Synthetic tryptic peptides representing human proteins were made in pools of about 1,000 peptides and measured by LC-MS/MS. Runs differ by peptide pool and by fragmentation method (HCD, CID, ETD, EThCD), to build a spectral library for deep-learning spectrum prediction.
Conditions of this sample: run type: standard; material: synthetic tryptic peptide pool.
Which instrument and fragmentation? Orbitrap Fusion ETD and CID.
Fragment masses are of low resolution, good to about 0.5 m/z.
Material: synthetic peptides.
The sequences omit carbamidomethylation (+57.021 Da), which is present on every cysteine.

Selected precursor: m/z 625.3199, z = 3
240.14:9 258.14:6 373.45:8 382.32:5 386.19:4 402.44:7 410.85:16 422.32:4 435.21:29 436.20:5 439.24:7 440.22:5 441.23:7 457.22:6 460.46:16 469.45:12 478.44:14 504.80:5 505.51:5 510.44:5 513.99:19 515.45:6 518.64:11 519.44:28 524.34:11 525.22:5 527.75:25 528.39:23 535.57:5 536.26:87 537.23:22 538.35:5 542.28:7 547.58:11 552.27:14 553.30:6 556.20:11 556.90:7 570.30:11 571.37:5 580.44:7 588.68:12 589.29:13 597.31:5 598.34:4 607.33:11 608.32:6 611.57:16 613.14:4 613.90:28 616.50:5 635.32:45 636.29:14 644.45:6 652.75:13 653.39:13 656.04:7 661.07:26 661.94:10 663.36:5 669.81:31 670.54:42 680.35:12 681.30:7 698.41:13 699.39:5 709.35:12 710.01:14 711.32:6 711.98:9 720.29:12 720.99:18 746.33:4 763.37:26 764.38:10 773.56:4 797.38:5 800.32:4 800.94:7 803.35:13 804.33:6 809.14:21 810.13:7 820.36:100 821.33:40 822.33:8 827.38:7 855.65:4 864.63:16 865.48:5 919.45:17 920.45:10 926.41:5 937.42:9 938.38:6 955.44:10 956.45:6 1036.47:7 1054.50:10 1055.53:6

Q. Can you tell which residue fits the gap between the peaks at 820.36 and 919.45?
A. A difference of 99.09 is observed; it matches valine (V), residue mass 99.07.

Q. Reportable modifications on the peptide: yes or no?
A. The answer is no.

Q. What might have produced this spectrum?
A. EKAQLQEQVGQVTCQK
Confidence: 99%

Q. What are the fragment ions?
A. 240.14 is b(2)-H2O | 410.85 is y(7)^2+ | 435.21 is y(3) | 436.20 is y(3) iso1 | 439.24 is b(4)-H2O | 457.22 is b(4) | 460.46 is y(8)^2+ | 478.44 is b(8)^2+ | 524.34 is y(9)^2+ | 527.75 is b(9)^2+ | 536.26 is y(4) | 537.23 is y(4) iso1 | 552.27 is b(5)-H2O | 556.20 is b(10)^2+ | 570.30 is b(5) | 571.37 is b(5) iso1 | 635.32 is y(5) | 636.29 is y(5) iso1 | 652.75 is y(11)^2+ | 669.81 is b(12)^2+ | 680.35 is b(6)-H2O | 681.30 is b(6)-H2O iso1 | 698.41 is b(6) | 699.39 is b(6) iso1 | 709.35 is y(12)^2+ | 720.29 is b(13)^2+ | 746.33 is y(6)-NH3 | 763.37 is y(6) | 764.38 is y(6) iso1 | 773.56 is y(13)^2+ | 803.35 is y(7)-NH3 | 804.33 is y(7)-NH3 iso1 | 809.14 is y(14)^2+ | 820.36 is y(7) | 821.33 is y(7) iso1 | 827.38 is b(7) | 919.45 is y(8) | 920.45 is y(8) iso1 | 937.42 is b(8)-H2O | 938.38 is b(8)-H2O iso1 | 955.44 is b(8) | 956.45 is b(8) iso1 | 1054.50 is b(9) | 1055.53 is b(9) iso1

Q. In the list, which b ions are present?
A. b4, b5, b6, b7, b8, b9, b10, b12 and b13.